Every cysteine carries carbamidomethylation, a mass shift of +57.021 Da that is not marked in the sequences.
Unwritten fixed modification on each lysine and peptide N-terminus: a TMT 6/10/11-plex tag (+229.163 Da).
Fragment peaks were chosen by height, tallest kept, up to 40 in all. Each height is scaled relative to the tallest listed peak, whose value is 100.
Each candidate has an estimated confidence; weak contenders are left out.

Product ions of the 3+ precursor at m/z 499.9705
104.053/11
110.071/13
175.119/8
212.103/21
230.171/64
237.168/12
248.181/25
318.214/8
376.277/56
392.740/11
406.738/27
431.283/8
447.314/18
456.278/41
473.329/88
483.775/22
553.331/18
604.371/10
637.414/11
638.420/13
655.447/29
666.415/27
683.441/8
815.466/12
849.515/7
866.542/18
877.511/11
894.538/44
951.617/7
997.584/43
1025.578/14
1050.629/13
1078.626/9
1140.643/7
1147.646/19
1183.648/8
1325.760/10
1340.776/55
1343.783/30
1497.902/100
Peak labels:
imm M: 104.053
cleaved tag: 230.171
y2 2+: 237.168
y1: 376.277
b2-NH3: 456.278
y2: 473.329
b3-NH3: 553.331
y3: 604.371
a4: 655.447
b4-NH3: 666.415
b4: 683.441
y5: 815.466
a6: 866.542
b6-NH3: 877.511
b6: 894.538
a7: 997.584
b7: 1025.578
parent: 1497.902
Possible sequences:
- SRPLPNMPK: high, 99%
PTMs: only the fixed ones | Calculated monoisotopic mass: 1496.8903 Da | Error: -0.4 ppm | Matched intensity: 63% | Cleavages seen: 4 of 8 | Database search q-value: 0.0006 | Source protein: Calcineurin-binding protein cabin-1 (CABIN1, Q9Y6J0) | Organism: Homo sapiens | Measured neutral mass: 1496.890 Da

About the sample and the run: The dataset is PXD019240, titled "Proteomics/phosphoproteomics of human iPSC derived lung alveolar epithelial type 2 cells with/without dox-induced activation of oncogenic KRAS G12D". The analysed material came from Homo sapiens. Experimental condition: strain: iPSC line with NKX2-1 GFP and SFTPC tdTomato reporters; material: iPSC-derived alveolar epithelial type 2 cells; genotype: doxycycline-inducible KRAS G12D in AAVS1; extract: whole proteome; tmt mix: doxycycline vs vehicle. Cleaved with trypsin. Recorded on Q Exactive HF-X. Multiply charged fragments may be listed at their singly charged m/z, since the data were charge-deconvoluted.